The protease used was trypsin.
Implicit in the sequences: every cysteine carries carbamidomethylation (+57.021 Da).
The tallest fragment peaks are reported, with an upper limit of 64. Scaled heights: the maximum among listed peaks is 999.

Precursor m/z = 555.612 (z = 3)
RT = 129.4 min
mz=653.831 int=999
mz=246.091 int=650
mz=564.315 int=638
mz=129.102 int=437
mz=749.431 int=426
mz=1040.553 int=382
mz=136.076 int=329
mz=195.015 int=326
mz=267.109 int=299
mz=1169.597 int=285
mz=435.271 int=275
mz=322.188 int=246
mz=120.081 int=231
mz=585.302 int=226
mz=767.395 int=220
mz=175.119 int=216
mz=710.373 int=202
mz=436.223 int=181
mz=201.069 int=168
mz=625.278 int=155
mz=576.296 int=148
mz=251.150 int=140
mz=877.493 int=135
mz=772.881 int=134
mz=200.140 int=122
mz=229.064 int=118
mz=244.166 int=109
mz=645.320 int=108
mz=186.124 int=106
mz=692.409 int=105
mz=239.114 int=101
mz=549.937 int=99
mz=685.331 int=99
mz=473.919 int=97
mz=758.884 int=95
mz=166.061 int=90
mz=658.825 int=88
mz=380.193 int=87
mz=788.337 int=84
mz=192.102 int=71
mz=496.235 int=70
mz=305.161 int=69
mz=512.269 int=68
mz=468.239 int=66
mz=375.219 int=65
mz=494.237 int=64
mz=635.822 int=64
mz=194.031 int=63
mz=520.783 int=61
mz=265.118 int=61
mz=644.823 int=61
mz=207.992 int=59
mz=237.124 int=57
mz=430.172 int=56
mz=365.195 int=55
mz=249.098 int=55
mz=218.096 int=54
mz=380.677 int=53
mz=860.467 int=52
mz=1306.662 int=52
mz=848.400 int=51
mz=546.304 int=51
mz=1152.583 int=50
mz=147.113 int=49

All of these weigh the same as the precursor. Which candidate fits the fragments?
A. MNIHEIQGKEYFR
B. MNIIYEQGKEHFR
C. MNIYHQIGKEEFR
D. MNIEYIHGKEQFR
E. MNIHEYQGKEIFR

E (MNIHEYQGKEIFR).

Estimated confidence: high
Ions assigned: 120.081 -> imm(F); 136.076 -> imm(Y); 175.119 -> y1; 186.124 -> internal GK; 218.096 -> a2; 229.064 -> b2-NH3; 239.114 -> internal HE-CO; 246.091 -> b2; 249.098 -> internal HE-H2O; 251.150 -> internal IH; 267.109 -> internal HE; 305.161 -> y2-NH3; 322.188 -> y2; 365.195 -> internal NIH; 375.219 -> y6++; 380.193 -> internal IHE; 430.172 -> internal HEY; 435.271 -> y3; 436.223 -> y10+++; 468.239 -> a4; 473.919 -> y11+++; 494.237 -> internal NIHE; 496.235 -> b4; 512.269 -> y8-NH3++; 520.783 -> y8++; 546.304 -> y4-H2O; 549.937 -> precursor-NH3+++; 564.315 -> y4; 576.296 -> y9-H2O++; 585.302 -> y9++; 625.278 -> b5; 644.823 -> y10-H2O++; 645.320 -> y10-NH3++; 653.831 -> y10++; 692.409 -> y5; 710.373 -> y11++; 749.431 -> y6; 758.884 -> y12-NH3++; 767.395 -> y12++; 788.337 -> b6; 860.467 -> y7-NH3; 877.493 -> y7; 1040.553 -> y8; 1169.597 -> y9; 1306.662 -> y10